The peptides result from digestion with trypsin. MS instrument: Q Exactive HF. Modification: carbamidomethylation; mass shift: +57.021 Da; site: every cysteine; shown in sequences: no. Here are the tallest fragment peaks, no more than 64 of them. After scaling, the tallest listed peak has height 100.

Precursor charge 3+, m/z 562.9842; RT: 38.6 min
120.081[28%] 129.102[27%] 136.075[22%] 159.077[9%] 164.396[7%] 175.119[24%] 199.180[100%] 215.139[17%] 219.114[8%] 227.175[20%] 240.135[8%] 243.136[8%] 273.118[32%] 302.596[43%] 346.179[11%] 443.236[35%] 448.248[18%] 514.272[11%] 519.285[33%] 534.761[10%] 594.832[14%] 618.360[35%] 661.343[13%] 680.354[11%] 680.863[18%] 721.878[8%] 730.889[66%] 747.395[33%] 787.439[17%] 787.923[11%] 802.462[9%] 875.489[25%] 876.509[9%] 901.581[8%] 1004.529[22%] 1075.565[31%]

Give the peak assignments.
159.08 internal TG; 175.12 y_1; 199.18 a_2; 215.14 internal LT; 227.18 b_2; 273.12 internal TGN; 448.25 y_4; 519.29 y_5; 594.83 y_11++; 618.36 y_6; 680.35 y_13++; 721.88 y_14-H2O++; 730.89 y_14++; 747.40 y_7; 787.44 y_15++; 875.49 y_8; 1004.53 y_9; 1075.57 y_10

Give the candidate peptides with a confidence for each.
LLTGNLAEKEVATATR (prob. 99%)

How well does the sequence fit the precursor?
The theoretical value, m/z 562.9843, yields a relative error of -0.3 ppm.